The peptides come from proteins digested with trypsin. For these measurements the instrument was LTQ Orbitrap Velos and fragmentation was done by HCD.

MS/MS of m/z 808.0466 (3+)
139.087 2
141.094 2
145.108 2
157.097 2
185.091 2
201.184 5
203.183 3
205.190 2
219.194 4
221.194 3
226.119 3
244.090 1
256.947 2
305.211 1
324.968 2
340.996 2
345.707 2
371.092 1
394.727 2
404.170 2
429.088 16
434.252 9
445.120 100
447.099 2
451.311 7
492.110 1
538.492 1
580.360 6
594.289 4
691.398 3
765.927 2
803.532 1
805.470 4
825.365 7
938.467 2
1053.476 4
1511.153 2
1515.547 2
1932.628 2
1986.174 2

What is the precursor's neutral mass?
2421.118 Da, which is the difference m/z − 1.00728 multiplied by 3.

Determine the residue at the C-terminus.
It is lysine (K).

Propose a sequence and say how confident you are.
1. (itraq8)-EC(cam)SSGLDSNEM(ox)SPQEK(itraq8) [confident, 99%]

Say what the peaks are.
mz,ion
451.311,y1
580.360,y2
805.470,y4
434.252,b1
594.289,b2
825.365,b5
938.467,b6
1053.476,b7
691.398,y3-NH3
345.707,y3-H2O++
394.727,y4-NH3++
305.211,cleaved tag

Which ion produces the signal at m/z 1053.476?
The signal at m/z 1053.476 is annotated b7: the first 7 residues (ECSSGLD), charge 1+.

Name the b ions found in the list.
b1, b2, b5, b6 and b7.